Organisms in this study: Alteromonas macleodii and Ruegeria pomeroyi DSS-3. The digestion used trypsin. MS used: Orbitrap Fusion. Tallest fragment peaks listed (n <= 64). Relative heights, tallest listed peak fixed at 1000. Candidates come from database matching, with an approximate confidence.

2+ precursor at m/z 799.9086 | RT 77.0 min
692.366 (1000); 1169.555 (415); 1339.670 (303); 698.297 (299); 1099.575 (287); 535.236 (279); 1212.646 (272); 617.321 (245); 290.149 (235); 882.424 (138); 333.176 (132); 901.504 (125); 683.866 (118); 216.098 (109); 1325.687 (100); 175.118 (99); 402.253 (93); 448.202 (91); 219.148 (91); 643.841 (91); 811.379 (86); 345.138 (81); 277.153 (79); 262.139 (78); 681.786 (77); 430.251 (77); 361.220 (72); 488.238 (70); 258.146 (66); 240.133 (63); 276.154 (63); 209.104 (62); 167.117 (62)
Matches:
- KMGISTVAIYSDADK - 99%
PTMs: none
Chemical formula: C69H115N17O24S
Calculated monoisotopic mass: 1597.8022 Da
Mass error: +0.3 ppm
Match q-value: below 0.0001
Organism: Ruegeria pomeroyi
Neutral mass: 1597.803 Da
Peak identities: 262.14 (y2), 333.18 (y3), 448.20 (y4), 535.24 (y5), 698.30 (y6), 811.38 (y7), 882.42 (y8), 1169.56 (y11), 1339.67 (y13), 430.25 (b4), 901.50 (b9), 402.25 (a4), 240.13 (int(GIS-H2O)), 258.15 (int(GIS))